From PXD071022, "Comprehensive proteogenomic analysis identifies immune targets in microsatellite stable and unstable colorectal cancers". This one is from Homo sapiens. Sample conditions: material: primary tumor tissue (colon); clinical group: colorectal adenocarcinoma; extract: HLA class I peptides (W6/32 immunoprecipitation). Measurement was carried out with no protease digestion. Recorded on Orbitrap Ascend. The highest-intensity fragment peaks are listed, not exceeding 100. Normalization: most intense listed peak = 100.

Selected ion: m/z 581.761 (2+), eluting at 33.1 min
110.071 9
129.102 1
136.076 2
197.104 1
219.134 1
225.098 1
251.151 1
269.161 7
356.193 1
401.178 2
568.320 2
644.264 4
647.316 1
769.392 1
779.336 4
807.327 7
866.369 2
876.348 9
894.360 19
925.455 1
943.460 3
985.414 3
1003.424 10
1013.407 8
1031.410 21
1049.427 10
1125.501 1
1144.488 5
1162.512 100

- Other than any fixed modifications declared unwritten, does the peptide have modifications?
  No, none.

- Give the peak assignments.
  y2 +HL 269.161 | y3 +S 356.193 | y5 +QY 647.316 | b3 +RED 401.178 | b5 +DQ 644.264 | b6 +Y 807.327 | b7 +S 894.360 | b8 +H 1031.410 | y2-H2O 251.151 | b7-H2O 876.348 | b8-H2O 1013.407 | a6 779.336 | a7 866.369 | a8 1003.424 | precursor 1162.512 | immonium H 110.071 | immonium Y 136.076

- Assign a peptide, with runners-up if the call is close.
  REDDQYSHL
Certainty: very high
Alternative assignments: none

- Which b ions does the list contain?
  b3, b5, b6, b7 and b8.

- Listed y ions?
  y2, y3 and y5.

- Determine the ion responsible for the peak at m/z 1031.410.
  The ion at m/z 1031.410 is b8, corresponding to the first 8 residues (REDDQYSH), charge 1+.

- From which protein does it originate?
  T-cell surface glycoprotein CD3 gamma chain (CD3G, P09693), residues 166 to 174.